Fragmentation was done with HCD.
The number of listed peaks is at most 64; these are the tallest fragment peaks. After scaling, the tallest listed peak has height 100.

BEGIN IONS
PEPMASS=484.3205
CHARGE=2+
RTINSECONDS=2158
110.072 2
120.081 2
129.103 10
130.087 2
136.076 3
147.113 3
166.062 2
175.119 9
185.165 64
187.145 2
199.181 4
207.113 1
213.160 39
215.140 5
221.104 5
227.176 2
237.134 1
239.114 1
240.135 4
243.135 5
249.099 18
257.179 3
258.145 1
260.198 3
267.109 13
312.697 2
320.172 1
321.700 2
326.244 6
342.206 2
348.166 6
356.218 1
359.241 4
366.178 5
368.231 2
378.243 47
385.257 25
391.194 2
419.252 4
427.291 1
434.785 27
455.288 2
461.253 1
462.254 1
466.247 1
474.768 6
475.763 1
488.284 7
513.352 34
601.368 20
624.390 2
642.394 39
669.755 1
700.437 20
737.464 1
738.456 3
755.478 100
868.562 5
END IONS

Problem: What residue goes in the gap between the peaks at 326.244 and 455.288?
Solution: The match is glutamate (E): gap 129.044, residue mass 129.043.

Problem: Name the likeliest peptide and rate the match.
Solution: VILEKPIR
Assignment confidence: high, 99%

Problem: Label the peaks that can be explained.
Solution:
y1 175.119
a2 185.165
int(IL-CO) 199.181
b2 213.160
int(LE-CO) 215.140
int(IL) 227.176
int(EK-H2O) 240.135
int(LE) 243.135
y4 2+ 257.179
int(EK) 258.145
y5-H2O 2+ 312.697
y5 2+ 321.700
b3 326.244
int(ILE) 356.218
y3-NH3 368.231
y6 2+ 378.243
y3 385.257
a4 427.291
y7 2+ 434.785
b4 455.288
y4 513.352
y5-H2O 624.390
y5 642.394
y6-H2O 737.464
y6-NH3 738.456
y6 755.478
y7 868.562
Probably co-isolated: EHVIEALR/2 at m/z 483.77, with b2 267.109, y3 359.241, b3 366.178, y4 488.284, y5 601.368, y6 700.437